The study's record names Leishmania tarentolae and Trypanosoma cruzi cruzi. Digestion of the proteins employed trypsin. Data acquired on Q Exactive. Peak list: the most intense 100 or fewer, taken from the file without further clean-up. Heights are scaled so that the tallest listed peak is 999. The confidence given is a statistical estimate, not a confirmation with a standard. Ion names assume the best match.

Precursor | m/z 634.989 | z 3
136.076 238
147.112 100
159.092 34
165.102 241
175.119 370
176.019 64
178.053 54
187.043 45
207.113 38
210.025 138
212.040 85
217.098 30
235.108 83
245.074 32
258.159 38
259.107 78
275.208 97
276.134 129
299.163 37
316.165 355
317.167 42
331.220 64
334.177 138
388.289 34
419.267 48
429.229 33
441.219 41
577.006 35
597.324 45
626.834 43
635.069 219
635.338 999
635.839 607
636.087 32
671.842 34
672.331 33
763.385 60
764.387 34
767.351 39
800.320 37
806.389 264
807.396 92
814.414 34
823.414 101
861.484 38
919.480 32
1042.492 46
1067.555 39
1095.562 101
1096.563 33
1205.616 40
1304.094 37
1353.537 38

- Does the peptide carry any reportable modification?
  Nope.

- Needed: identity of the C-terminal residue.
  Residue: lysine (K).

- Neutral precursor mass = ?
  The neutral mass is 1901.945 Da, from (m/z − 1.00728) × 3.

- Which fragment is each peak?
  147.11,y1 +K
275.21,y2 +K
388.29,y3 +L
861.48,y6 +FYY
1205.62,y9 +SQE
671.84,y10^2 +H
814.41,y12^2 +WV
276.13,b2 +FQ
259.11,b2-NH3
136.08,imm Y
159.09,imm W

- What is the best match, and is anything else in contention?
  FQWVHSQEFYYLKK
ID confidence: high

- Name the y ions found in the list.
  y1, y2, y3, y6, y9, y10 and y12.